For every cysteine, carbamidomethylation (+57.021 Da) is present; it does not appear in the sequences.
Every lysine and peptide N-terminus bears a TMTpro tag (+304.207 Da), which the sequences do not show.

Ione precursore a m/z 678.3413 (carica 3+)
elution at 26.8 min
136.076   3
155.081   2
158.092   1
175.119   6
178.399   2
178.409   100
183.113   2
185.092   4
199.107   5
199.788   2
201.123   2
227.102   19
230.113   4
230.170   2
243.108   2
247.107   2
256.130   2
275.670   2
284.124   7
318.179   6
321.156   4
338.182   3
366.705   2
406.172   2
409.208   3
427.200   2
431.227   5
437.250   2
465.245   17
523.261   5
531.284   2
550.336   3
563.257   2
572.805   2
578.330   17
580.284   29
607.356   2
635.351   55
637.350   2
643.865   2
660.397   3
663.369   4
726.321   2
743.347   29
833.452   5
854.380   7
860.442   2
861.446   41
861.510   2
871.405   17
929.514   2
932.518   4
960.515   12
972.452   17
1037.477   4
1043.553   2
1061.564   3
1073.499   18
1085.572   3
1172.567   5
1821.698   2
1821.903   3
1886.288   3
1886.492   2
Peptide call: CLGPEVTTQYGGQYR
Certainty: 99%
PTMs: only the fixed ones
Molecular formula: C82[13C]7H138N22[15N]2O28S
Calculated monoisotopic mass: 2032.0009 Da
Precursor mass error: +0.6 ppm
Matched intensity: 68%
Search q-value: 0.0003
Precursor neutral mass: 2032.002 Da
Marked peaks: 175.119 (y1); 338.182 (y2); 523.261 (y4); 580.284 (y5); 743.347 (y6); 871.405 (y7); 972.452 (y8); 1073.499 (y9); 1172.567 (y10); 465.245 (b1); 578.330 (b2); 635.351 (b3); 861.446 (b5); 960.515 (b6); 1061.564 (b7); 158.092 (y1-NH3); 321.156 (y2-NH3); 563.257 (y5-NH3); 726.321 (y6-NH3); 854.380 (y7-NH3); 1043.553 (b7-H2O); 437.250 (a1); 550.336 (a2); 607.356 (a3); 833.452 (a5); 932.518 (a6); 155.081 (GP internal); 183.113 (VT-H2O internal); 199.107 (PE-CO internal); 201.123 (VT internal); 227.102 (PE internal); 230.113 (TQ internal); 243.108 (GGQ internal); 284.124 (GPE internal); 406.172 (QYGG internal); 136.076 (imm(Y))

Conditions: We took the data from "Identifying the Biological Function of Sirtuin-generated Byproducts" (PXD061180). Sample organism: Homo sapiens. Experimental condition: strain: HCT116; material: cell lysate; extract: soluble fraction after 48-58 °C heat gradient; multiplexed treatments: water control, O-acetyl-ADP-ribose, ADP-ribose, nicotinamide, NAD, AMP (1 mM each). Enzyme used for proteolysis: trypsin. Fragmentation was carried out by HCD, with Orbitrap Fusion Lumos as the instrument.